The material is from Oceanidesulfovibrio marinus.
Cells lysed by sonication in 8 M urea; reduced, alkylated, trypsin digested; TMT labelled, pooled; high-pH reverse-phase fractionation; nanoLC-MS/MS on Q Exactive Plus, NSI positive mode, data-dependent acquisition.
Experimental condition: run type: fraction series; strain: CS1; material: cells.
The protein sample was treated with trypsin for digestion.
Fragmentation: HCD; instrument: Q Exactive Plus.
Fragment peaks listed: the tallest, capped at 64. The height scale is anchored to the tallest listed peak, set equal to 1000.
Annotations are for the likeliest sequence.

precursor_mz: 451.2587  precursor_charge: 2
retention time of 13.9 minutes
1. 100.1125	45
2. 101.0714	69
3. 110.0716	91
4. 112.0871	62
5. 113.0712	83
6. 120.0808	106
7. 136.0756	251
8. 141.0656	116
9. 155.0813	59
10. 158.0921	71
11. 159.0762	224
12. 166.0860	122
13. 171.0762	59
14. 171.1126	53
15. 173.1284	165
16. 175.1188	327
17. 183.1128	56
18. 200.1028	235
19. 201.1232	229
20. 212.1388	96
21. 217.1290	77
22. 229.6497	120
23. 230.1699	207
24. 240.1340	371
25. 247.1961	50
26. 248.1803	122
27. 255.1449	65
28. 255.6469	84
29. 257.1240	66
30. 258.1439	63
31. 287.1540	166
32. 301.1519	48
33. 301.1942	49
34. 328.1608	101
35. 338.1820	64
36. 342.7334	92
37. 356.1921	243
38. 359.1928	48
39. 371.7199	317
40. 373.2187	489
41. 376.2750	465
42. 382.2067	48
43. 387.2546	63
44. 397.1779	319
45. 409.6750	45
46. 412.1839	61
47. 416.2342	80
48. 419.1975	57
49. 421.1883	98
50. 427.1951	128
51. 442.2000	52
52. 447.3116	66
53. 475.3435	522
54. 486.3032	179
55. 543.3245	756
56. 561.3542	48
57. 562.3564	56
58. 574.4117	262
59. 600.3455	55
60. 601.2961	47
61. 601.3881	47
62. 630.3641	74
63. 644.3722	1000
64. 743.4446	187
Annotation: y1+ +R (175.1188); y3+ +PT (373.2187); y4+ +L (486.3032); y5+ +G (543.3245); y6+ +T (644.3722); y7+ +V (743.4446); b2+ +GT (159.0762); b3+ +V (258.1439); b4+ +T (359.1928); y1-NH3+ (158.0921); y3-NH3+ (356.1921); b2-H2O+ (141.0656); b3-H2O+ (240.1340); internal-GL (171.1126); internal-TV-CO (173.1284); internal-TV-H2O (183.1128); internal-TV (201.1232); R-NH3 immonium (112.0871)
Interpretation: GTVTGLPTR
Reliability: 0.99
PTMs: none
Chemical formula: C38H68N12O13
Calculated mass: 900.5029 Da
Precursor mass error: -0.0 ppm
Matched intensity: 46%
Bonds covered: 6 of 8
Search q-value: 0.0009
From protein: Small ribosomal subunit protein uS4 (rpsD, A0A6P1ZCP6)
Precursor neutral mass: 900.503 Da
Residues the ladder does not order: G1-T2, P7-T8